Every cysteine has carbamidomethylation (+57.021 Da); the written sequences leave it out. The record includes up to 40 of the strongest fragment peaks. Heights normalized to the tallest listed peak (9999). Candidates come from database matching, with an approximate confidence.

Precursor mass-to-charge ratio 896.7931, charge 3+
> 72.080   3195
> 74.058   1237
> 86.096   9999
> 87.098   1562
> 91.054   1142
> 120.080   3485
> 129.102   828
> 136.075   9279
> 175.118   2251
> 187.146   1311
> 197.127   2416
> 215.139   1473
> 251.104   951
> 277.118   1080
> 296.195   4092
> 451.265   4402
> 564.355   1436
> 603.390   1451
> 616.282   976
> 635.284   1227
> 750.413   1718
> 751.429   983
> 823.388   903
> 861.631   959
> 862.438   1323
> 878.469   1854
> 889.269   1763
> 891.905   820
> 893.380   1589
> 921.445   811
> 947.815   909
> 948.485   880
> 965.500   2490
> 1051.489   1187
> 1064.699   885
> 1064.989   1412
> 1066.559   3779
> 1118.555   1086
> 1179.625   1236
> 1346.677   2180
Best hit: PVVPPIDGLDDIDYLTSQDALYLR (highly likely)
Monoisotopic mass: 2687.3694 Da
Bond coverage: 13 of 23
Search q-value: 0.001
Protein's organism: Haloferax mediterranei
Observed mass: 2687.357 Da
Identified fragments: 72.080 (immonium V) | 74.058 (immonium T) | 86.096 (immonium L/I) | 87.098 (immonium L/I 13C) | 136.075 (immonium Y) | 175.118 (y1) | 197.127 (b2) | 215.139 (int. LT) | 296.195 (b3) | 451.265 (y3) | 564.355 (y4) | 603.390 (b6) | 750.413 (y6) | 878.469 (y7) | 948.485 (y8-NH3) | 965.500 (y8) | 1066.559 (y9) | 1118.555 (b11) | 1179.625 (y10) | 1346.677 (b13)

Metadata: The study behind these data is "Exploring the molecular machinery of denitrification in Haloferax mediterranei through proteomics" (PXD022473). Sampled organism(s): Haloferax mediterranei ATCC 33500. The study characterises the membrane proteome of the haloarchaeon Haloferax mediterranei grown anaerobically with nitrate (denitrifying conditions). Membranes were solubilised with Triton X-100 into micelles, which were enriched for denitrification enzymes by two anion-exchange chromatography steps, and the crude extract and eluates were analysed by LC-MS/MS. The sample: strain: R-4 (ATCC 33500); material: membrane fraction (detergent micelles); genotype: wild type; treatment: anaerobic with 50 mM nitrate (denitrifying); time: 6 days anaerobic incubation; medium: 20% salt water with 0.5% yeast extract; extract: Triton X-100 solubilised membrane proteins; method: reversed-phase peptide LC, positive ESI QTOF, Auto MS/MS. The peptides result from digestion with trypsin. Fragmentation by CID.